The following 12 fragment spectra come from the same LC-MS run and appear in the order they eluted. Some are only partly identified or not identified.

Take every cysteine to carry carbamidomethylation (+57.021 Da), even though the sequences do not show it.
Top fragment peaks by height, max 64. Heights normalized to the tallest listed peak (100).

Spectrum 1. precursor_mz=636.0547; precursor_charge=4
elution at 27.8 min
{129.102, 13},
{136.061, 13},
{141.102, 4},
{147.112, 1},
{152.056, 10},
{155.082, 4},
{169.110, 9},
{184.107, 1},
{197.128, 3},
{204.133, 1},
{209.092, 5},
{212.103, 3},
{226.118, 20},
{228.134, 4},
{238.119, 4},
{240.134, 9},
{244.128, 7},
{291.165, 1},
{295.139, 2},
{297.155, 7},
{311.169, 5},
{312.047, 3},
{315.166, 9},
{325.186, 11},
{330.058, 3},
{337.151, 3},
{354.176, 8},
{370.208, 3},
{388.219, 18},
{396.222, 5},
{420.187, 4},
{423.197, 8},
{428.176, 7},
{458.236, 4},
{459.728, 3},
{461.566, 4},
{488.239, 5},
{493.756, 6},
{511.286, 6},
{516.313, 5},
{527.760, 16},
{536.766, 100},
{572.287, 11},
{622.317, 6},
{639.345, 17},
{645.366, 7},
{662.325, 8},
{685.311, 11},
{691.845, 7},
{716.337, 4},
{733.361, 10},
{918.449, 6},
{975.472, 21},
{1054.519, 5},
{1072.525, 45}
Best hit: DKAPVQPQQS[Phospho]PAAAPGGTDEKPSGK
Est. probability: 99%
Theoretical neutral mass: 2540.1908 Da
Matched intensity: 77%
Source protein: 26S proteasome non-ATPase regulatory subunit 2 (PSMD2, Q13200)
Taxon: Homo sapiens
Neutral mass: 2540.190 Da
Residues the ladder does not order: D1-K2, P4-V5, P7-S10, P11-A13, G17-E20
Peak annotations:
129.102 y1-H2O
147.112 y1
155.082 internal PG
197.128 internal PV
204.133 y2
212.103 internal PGG
226.118 b2-H2O
228.134 internal VQ
240.134 internal PAA
244.128 b2
291.165 y3
297.155 b3-H2O
311.169 b6-H2O²⁺
315.166 b3
325.186 internal PVQ
354.176 internal QPQ
370.208 y4-H2O
388.219 y4
396.222 internal APVQ
428.176 internal PGGTD
459.728 y9²⁺
461.566 y15³⁺
488.239 y10²⁺
511.286 b5
516.313 y5
527.760 y11-H2O²⁺
536.766 y11²⁺
572.287 y12²⁺
622.317 b6-NH3
639.345 b6
691.845 y15²⁺
918.449 y9
975.472 y10
1054.519 y11-H2O
1072.525 y11

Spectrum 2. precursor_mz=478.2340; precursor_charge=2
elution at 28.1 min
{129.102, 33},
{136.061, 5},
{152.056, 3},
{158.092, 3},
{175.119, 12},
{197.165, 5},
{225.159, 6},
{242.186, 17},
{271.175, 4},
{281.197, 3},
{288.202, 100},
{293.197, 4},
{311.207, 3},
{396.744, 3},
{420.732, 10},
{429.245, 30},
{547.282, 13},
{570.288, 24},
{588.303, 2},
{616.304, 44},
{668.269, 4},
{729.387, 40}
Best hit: KLS[Phospho]SGDLR
Est. probability: 98%
Theoretical neutral mass: 954.4536 Da
Matched intensity: 82%
Source protein: Pleckstrin homology-like domain family B member 1 (PHLDB1, Q86UU1)
Taxon: Homo sapiens
Neutral mass: 954.453 Da
Residues the ladder does not order: K1-L2, S4-D6
Peak annotations:
158.092 y1-NH3
175.119 y1
225.159 b2-NH3
242.186 b2
271.175 y2-NH3
288.202 y2
311.207 b3-H3PO4
429.245 p-H3PO4²⁺
547.282 y5
570.288 b6-H3PO4
616.304 y6-H3PO4
668.269 b6
729.387 y7-H3PO4

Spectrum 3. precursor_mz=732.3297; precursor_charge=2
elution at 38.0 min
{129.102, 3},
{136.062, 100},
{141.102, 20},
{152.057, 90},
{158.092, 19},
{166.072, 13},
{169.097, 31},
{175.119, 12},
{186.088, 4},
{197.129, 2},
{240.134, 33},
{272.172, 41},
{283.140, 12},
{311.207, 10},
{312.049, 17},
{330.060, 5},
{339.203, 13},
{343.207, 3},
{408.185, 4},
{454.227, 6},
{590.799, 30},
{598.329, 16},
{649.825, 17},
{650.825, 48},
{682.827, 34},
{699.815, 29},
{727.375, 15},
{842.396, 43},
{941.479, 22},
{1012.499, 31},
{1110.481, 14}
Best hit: NAPAAVDEGSIS[Phospho]PR
Est. probability: 90%
Other candidates: NAPAAVDEGS[Phospho]ISPR (prob. 10%)
Too few site-determining ions to place the modification firmly.
Theoretical neutral mass: 1462.6453 Da
Matched intensity: 40%
Source protein: DNA excision repair protein ERCC-5 (ERCC5, P28715)
Taxon: Homo sapiens
Neutral mass: 1462.645 Da
Residues the ladder does not order: N1-A2, A5-S12
Peak annotations (best match):
158.092 a2
175.119 y1
186.088 b2
240.134 internal APA
272.172 y2
283.140 b3
339.203 internal PAAV
408.185 b5-NH3
454.227 internal PAAVD
590.799 y12-H3PO4²⁺
598.329 y6-H3PO4
727.375 y7-H3PO4
842.396 y8-H3PO4
1012.499 y10-H3PO4
1110.481 y10

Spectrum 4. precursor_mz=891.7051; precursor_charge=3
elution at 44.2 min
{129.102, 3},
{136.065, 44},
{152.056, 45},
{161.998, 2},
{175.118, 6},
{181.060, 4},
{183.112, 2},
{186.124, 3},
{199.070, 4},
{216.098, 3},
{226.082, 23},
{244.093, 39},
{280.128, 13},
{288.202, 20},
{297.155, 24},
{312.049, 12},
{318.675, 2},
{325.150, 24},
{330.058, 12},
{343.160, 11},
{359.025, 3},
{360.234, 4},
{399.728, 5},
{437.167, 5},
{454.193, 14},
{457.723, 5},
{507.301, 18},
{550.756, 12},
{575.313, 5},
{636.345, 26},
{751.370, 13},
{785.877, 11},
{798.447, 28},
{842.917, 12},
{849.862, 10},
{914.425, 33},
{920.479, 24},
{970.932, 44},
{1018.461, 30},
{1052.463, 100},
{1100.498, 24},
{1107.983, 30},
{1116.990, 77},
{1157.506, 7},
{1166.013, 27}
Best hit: ENVEYIEREES[Phospho]DGEYDEFGRK
Est. probability: 99%
Theoretical neutral mass: 2672.0916 Da
Matched intensity: 56%
Source protein: Zinc finger Ran-binding domain-containing protein 2 (ZRANB2, O95218)
Taxon: Homo sapiens
Neutral mass: 2672.093 Da
Residues the ladder does not order: E1-N2, E4-D12, G13-E14, G19-K21
Peak annotations:
129.102 y1-H2O
216.098 a2
226.082 b2-H2O
244.093 b2
318.675 y5²⁺
325.150 b3-H2O
343.160 b3
360.234 y3
454.193 b4-H2O
457.723 y7²⁺
507.301 y4
550.756 y9²⁺
636.345 y5
751.370 y6
849.862 y14-H3PO4²⁺
914.425 y7
970.932 y16-H3PO4²⁺
1052.463 y17-H3PO4²⁺
1100.498 y9
1116.990 y18-H3PO4²⁺

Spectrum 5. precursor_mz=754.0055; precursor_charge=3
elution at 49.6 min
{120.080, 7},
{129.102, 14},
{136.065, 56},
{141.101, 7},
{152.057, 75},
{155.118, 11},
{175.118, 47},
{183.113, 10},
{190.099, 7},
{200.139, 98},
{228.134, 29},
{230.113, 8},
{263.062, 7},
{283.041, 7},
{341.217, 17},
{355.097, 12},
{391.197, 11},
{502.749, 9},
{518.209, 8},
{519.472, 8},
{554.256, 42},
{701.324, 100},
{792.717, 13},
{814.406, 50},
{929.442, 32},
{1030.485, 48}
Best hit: NLIQHNNS[Phospho]TQTDIFYTDR
Est. probability: 70%
Other candidates: NLIQHNNST[Phospho]QTDIFYTDR (prob. 25%)
Too few site-determining ions to place the modification firmly.
Source protein: Disks large homolog 5 (DLG5, Q8TDM6)
Taxon: Homo sapiens
Neutral mass: 2258.995 Da
Peak annotations (best match):
120.080 Imm-F
175.118 y1
200.139 a2
228.134 b2
230.113 internal TQ
341.217 b3
391.197 y3
502.749 b9-H3PO4²⁺
554.256 y4
701.324 y5
814.406 y6
929.442 y7
1030.485 y8

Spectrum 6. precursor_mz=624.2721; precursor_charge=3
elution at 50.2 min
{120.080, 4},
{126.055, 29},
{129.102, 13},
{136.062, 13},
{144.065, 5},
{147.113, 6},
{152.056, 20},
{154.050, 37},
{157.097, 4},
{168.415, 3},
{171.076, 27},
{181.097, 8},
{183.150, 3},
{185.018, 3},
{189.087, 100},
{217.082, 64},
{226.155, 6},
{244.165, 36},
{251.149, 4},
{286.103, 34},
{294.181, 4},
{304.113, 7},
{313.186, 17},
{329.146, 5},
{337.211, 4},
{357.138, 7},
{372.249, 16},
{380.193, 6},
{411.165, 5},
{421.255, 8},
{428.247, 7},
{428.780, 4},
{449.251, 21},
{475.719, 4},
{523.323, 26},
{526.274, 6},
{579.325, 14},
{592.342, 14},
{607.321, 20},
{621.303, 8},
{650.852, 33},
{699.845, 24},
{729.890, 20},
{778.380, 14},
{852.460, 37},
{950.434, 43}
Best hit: SESAPTLHPYS[Phospho]PLS[Phospho]PK
Est. probability: 85%
Other candidates: SESAPTLHPY[Phospho]SPLS[Phospho]PK (prob. 15%)
Too few site-determining ions to place the modification firmly.
Theoretical neutral mass: 1869.7951 Da
Matched intensity: 54%
Source protein: RelA-associated inhibitor (PPP1R13L, Q8WUF5)
Taxon: Homo sapiens
Neutral mass: 1869.794 Da
Residues the ladder does not order: S1-E2, A4-S11, P12-L13
Peak annotations (best match):
129.102 y1-H2O
147.113 y1
157.097 y3-H3PO4²⁺
189.087 a2
217.082 b2
226.155 y2-H2O
244.165 y2
251.149 internal LH
286.103 b3-H2O
304.113 b3
313.186 y3-H3PO4
357.138 b4-H2O
411.165 y3
449.251 internal PTLH
475.719 y8-H3PO4²⁺
523.323 y5-H3PO4
621.303 y5
699.845 y12-H3PO4²⁺
950.434 y8-H3PO4

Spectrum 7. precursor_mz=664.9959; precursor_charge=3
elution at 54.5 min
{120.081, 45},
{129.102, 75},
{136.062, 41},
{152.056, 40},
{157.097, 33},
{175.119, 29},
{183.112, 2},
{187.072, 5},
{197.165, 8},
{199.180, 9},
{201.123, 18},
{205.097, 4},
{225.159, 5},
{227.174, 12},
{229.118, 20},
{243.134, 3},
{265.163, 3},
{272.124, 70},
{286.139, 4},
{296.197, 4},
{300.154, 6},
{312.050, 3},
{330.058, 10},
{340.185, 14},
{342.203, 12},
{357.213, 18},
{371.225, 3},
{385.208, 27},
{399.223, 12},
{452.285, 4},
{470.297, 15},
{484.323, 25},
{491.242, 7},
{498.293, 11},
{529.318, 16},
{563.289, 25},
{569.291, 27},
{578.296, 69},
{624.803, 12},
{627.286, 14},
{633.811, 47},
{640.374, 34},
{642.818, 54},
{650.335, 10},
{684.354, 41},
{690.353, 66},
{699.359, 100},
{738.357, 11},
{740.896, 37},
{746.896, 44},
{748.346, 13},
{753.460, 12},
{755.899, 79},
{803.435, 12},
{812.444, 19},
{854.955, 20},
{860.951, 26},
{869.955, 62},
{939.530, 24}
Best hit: GVDLLLEGVQGESS[Phospho]PTRR
Est. probability: 70%
Other candidates: GVDLLLEGVQGES[Phospho]SPTRR (prob. 20%)
Too few site-determining ions to place the modification firmly.
Source protein: Ribosomal protein S6 kinase delta-1 (RPS6KC1, Q96S38)
Taxon: Homo sapiens
Neutral mass: 1991.966 Da
Peak annotations (best match):
129.102 a2
157.097 b2
175.119 y1
187.072 internal EG
199.180 internal LL-CO
201.123 internal DL-CO
227.174 internal LL
229.118 internal DL
243.134 internal LE
265.163 y4²⁺
272.124 b3
286.139 internal EGV
300.154 internal LEG
342.203 internal DLL
357.213 a4
385.208 b4
399.223 internal LEGV
470.297 a5
498.293 b5
529.318 y4
578.296 y11-H3PO4²⁺
627.286 y11²⁺
642.818 y12-H3PO4²⁺
699.359 y13-H3PO4²⁺
748.346 y13²⁺
755.899 y14-H3PO4²⁺
812.444 y15-H3PO4²⁺
860.951 b17-H3PO4²⁺
869.955 y16-H3PO4²⁺

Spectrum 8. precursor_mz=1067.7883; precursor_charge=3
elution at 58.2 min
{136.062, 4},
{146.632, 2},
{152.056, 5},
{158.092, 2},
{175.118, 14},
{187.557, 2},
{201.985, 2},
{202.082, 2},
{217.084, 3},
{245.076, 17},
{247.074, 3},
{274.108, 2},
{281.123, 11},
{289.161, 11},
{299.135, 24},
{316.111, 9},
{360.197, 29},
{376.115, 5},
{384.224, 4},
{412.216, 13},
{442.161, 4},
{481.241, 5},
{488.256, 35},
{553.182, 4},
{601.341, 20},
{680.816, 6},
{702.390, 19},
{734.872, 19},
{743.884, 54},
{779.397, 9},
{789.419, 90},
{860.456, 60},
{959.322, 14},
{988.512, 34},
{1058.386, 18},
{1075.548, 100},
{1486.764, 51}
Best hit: SGEDES[Phospho]QEDVLMDEAPSNLSQASTLQANR
Est. probability: 75%
Other candidates: S[Phospho]GEDESQEDVLMDEAPSNLSQASTLQANR (prob. 25%)
Too few site-determining ions to place the modification firmly.
Source protein: E3 ubiquitin-protein ligase HUWE1 (HUWE1, Q7Z6Z7)
Taxon: Homo sapiens
Neutral mass: 3200.343 Da
Peak annotations (best match):
158.092 y1-NH3
175.118 y1
202.082 internal SN
217.084 internal ED-CO
245.076 internal ED
247.074 internal MD
281.123 internal PSN-H2O
289.161 y2
299.135 internal PSN
316.111 internal DEA
360.197 y3
376.115 internal MDE
412.216 internal PSNL
488.256 y4
601.341 y5
702.390 y6
734.872 y14-H2O²⁺
743.884 y14²⁺
779.397 y15²⁺
789.419 y7
860.456 y8
959.322 b9-H3PO4
988.512 y9
1058.386 b10-H3PO4
1075.548 y10
1486.764 y14

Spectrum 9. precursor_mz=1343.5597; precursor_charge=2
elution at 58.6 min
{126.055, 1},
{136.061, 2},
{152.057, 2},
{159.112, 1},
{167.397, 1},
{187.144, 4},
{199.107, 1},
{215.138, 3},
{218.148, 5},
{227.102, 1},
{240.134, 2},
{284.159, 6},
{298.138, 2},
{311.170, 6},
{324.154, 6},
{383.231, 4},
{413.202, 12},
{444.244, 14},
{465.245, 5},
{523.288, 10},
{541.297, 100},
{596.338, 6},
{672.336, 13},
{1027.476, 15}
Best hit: TLS[Phospho]VAAAFNEDEDSEPEEMPPEAK
Est. probability: 65%
Other candidates: TLSVAAAFNEDEDS[Phospho]EPEEMPPEAK (prob. 20%)
Too few site-determining ions to place the modification firmly.
Source protein: PEST proteolytic signal-containing nuclear protein (PCNP, Q8WW12)
Taxon: Homo sapiens
Neutral mass: 2685.105 Da
Peak annotations (best match):
187.144 a2
199.107 internal EP-CO
215.138 b2
218.148 y2
227.102 internal EP
284.159 b3-H3PO4
298.138 internal PEA
324.154 internal PPE
383.231 b4-H3PO4
444.244 y4
523.288 y5-H2O
541.297 y5
596.338 b7-H3PO4
672.336 y6
1027.476 y9

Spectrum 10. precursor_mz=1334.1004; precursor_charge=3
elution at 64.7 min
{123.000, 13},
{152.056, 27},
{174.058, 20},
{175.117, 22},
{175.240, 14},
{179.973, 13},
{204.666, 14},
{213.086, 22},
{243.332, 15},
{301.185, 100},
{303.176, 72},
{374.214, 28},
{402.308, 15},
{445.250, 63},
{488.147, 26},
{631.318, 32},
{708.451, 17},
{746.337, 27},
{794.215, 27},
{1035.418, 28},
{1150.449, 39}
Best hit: [Acetyl]-MDDPDCDS[Phospho]TWEEDEEDAEDAEDEDCEDGEAAGAR
Est. probability: 55%
Other candidates: [Acetyl]-MDDPDCDST[Phospho]WEEDEEDAEDAEDEDCEDGEAAGAR (prob. 30%)
Too few site-determining ions to place the modification firmly.
Source protein: Opioid growth factor receptor (OGFR, Q9NZT2)
Taxon: Homo sapiens
Neutral mass: 3999.279 Da
Peak annotations (best match):
174.058 b1
175.117 y1
213.086 internal DP
303.176 y3
374.214 y4
445.250 y5
488.147 internal DPDC
631.318 y7
746.337 y8
1035.418 y10
1150.449 y11

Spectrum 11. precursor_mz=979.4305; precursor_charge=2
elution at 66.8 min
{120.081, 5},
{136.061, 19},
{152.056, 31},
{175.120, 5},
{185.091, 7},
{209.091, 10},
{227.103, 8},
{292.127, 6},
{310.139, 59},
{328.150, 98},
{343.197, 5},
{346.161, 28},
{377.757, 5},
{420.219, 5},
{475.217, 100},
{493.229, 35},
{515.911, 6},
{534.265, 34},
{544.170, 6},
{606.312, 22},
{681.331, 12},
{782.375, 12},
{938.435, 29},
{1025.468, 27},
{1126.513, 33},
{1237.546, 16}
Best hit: [Acetyl]-TTTFLQTSSS[Phospho]TFGGGSTR
Est. probability: 50%
Other candidates: [Acetyl]-TTTFLQTSS[Phospho]STFGGGSTR (prob. 40%)
Too few site-determining ions to place the modification firmly.
Source protein: Keratin, type I cytoskeletal 15 (KRT15, P19012)
Taxon: Homo sapiens
Neutral mass: 1956.846 Da
Peak annotations (best match):
120.081 Imm-F
175.120 y1
227.103 b2-H2O
328.150 b3-H2O
343.197 internal LQT
346.161 b3
420.219 y4
475.217 b4-H2O
493.229 b4
534.265 y6
606.312 b5
681.331 y7
782.375 y8
938.435 y10-H3PO4
1025.468 y11-H3PO4
1126.513 y12-H3PO4

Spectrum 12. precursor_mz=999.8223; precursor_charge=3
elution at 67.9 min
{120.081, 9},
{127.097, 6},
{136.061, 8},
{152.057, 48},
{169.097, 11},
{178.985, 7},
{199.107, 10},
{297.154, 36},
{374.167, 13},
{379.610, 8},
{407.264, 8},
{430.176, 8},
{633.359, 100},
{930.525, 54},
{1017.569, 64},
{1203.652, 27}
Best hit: VSES[Phospho]PSPVTTNTPAQFASVSPTVPEFLK
Est. probability: 15%
Other candidates: VSESPS[Phospho]PVTTNTPAQFASVSPTVPEFLK (prob. 15%); VSESPSPVTTNT[Phospho]PAQFASVSPTVPEFLK (prob. 10%); VS[Phospho]ESPSPVTTNTPAQFASVSPTVPEFLK (prob. 10%)
Too few site-determining ions to place the modification firmly.
Neutral mass: 2996.445 Da
Peak annotations (best match):
120.081 Imm-F
169.097 b2-H2O
199.107 internal TP
297.154 internal PAQ
374.167 internal PEF
407.264 y3
633.359 y5
930.525 y8
1017.569 y9
1203.652 y11

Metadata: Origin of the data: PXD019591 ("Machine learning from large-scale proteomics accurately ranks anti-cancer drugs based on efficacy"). Organism of origin: Homo sapiens. Urea lysis, trypsin digestion, Oasis HLB desalting, TiO2 phosphopeptide enrichment; LC-MS/MS on Dionex UltiMate 3000 with Q Exactive Plus, 60 min gradient, data-dependent HCD acquisition. Peptides were produced with trypsin as the protease. The experiment used Q Exactive Plus as its mass spectrometer.